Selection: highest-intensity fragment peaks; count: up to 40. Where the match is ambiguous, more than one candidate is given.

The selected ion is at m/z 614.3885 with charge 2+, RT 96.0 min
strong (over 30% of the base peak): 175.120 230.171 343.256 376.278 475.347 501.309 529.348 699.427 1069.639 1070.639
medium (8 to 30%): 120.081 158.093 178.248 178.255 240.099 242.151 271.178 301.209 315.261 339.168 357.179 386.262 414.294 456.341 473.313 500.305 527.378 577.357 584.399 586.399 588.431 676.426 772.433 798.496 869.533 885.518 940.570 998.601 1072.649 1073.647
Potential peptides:
  (tmt)-LLQDVAAIR (0.99)
Modifications: a TMT 6/10/11-plex tag on the N-terminus
Elemental formula: C52[13C]4H99N14[15N]O15
Bond coverage: 8 of 8
Protein match: Glutamate mutase epsilon subunit (glmE, Q24SG9)
Residues: 258-266
Protein's organism: Desulfitobacterium hafniense
Measured neutral mass: 1226.762 Da
Order not shown by the fragments: none
Peaks accounted for: {"y1": 175.120, "y5": 529.348, "y7": 772.433, "y8": 885.518, "b1": 343.256, "b2": 456.341, "b3": 584.399, "b4": 699.427, "b5": 798.496, "b6": 869.533, "b7": 940.570, "y1-17": 158.093, "y2-17": 271.178, "a1": 315.261, "VAA internal": 242.151, "LQD internal": 357.179, "tag ion": 230.171}

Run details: Sample origin: Desulfitobacterium hafniense DCB-2. Recorded for this sample: strain: DCB-2; material: cells; extract: OFF-Gel peptide fraction; fraction: 07. Proteins were cut into peptides with trypsin. Acquisition: HCD on Orbitrap Fusion Lumos.